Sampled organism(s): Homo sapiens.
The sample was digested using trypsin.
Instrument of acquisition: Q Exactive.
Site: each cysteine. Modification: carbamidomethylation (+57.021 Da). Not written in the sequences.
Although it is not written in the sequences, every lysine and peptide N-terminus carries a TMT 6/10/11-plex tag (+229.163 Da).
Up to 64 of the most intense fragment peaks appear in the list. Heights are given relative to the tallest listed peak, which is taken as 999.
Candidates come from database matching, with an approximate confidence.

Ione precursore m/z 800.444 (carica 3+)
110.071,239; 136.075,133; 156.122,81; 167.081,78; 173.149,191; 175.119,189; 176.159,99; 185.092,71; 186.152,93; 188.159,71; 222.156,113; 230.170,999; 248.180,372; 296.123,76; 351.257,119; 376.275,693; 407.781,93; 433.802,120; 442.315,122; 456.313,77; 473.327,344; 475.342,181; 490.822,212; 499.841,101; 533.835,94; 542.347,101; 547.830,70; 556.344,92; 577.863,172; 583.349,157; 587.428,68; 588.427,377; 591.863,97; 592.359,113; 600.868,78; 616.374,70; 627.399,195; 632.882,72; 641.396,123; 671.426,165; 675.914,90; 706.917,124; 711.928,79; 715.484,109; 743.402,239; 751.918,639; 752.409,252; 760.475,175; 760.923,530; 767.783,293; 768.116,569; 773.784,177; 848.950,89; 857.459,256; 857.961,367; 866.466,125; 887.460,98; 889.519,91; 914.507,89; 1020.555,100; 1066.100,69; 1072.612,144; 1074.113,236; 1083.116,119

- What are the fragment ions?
  * 376.275 = y1
* 475.342 = y2
* 588.427 = y3
* 760.475 = y5
* 889.519 = y6
* 1020.555 = y7
* 587.428 = b1
* 456.313 = b4^2
* 857.961 = y14-H3PO4^2
* 490.822 = b5-H3PO4^2
* 556.344 = b6-H3PO4^2
* 591.863 = b7-H3PO4^2
* 641.396 = b8-H3PO4^2
* 706.917 = b9-H3PO4^2
* 857.459 = b12-H3PO4^2
* 767.783 = prec-H3PO4^3
* 230.170 = whole tag
* 592.359 = b7-H3PO4^2 iso1
* 768.116 = prec-H3PO4^3 iso1

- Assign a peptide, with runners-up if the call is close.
  - KRPAS[+79.9663]MAVMEGDLVK, 0.99